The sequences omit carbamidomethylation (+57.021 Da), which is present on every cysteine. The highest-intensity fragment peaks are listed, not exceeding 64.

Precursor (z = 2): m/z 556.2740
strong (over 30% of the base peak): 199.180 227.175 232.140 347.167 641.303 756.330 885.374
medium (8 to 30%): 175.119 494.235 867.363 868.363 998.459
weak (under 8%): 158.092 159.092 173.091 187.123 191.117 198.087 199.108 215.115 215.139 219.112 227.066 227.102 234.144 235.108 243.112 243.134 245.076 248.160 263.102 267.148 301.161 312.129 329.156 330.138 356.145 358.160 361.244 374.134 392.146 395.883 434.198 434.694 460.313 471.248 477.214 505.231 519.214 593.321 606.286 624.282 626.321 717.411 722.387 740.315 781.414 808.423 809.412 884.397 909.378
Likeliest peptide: LLQ(+0.98)DFFN(+0.98)GR
ID confidence: 0.99
Modifications: deamidation on Q3 and deamidation on N7
Calculated mass: 1110.5346 Da
Error: -1.0 ppm
Bond coverage: 8 of 8
Peak assignments:
- y1, 175.119
- y2, 232.140
- y3, 347.167
- y4, 494.235
- y5, 641.303
- y6, 756.330
- y7, 885.374
- y8, 998.459
- b2, 227.175
- b4, 471.248
- y1-NH3, 158.092
- y2-NH3, 215.115
- y3-H2O, 329.156
- y3-NH3, 330.138
- y5-NH3, 624.282
- y7-H2O, 867.363
- a2, 199.180
- LQ(+0.98)-CO internal, 215.139
- DF-CO internal, 235.108
- LQ(+0.98) internal, 243.134
- Q(+0.98)D internal, 245.076
- DF internal, 263.102
- LQ(+0.98)D internal, 358.160
- Q(+0.98)DF internal, 392.146
- LQ(+0.98)DF internal, 505.231
- y7-H2O isotope, 868.363

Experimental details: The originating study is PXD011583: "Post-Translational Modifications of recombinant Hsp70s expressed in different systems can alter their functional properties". Which instrument? Q Exactive.